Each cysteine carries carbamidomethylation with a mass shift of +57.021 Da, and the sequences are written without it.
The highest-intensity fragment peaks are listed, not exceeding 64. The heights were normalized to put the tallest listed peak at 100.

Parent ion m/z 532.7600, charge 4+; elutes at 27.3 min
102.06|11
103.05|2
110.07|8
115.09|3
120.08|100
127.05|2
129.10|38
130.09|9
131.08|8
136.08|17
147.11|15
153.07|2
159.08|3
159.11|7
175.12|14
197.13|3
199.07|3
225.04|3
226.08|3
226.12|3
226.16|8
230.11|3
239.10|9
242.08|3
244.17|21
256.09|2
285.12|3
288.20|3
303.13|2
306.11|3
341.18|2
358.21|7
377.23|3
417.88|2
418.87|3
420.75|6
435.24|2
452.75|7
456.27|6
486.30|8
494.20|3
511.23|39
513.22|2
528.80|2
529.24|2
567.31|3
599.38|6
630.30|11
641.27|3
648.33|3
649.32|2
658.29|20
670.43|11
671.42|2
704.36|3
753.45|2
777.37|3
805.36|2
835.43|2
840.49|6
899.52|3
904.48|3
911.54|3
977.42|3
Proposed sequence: ENERFFGDSAASM(+15.99)AIKNPK
Confidence in the match: near certain, 99%
Modifications: oxidation on M13 | Molecular formula: C91H142N26O31S | Matched intensity: 69% | Cleavages seen: 9 of 18 | Measured neutral mass: 2127.011 Da | Order taken from the database: E1-R4, F5-D8, S9-A11, S12-M13
Labelled peaks: 102.06 a1; 120.08 F immonium; 129.10 y1-H2O; 130.09 y1-NH3; 131.08 SA-CO internal; 147.11 y1; 159.08 SA internal; 226.08 b2-H2O; 226.16 y2-H2O; 230.11 SAA internal; 244.17 y2; 306.11 ASM(+15.99) internal; 341.18 y3-NH3; 358.21 y3; 420.75 y8-CH4SO++; 452.75 y8++; 486.30 y4; 511.23 b4-H2O; 529.24 b4; 567.31 y11++; 599.38 y5; 658.29 b5-H2O; 670.43 y6; 805.36 b6-H2O; 904.48 y8; 911.54 y9-CH4SO; 977.42 b8-H2O

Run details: The sample was obtained from Homo sapiens. Digestion: trypsin. Fragmentation was carried out by HCD.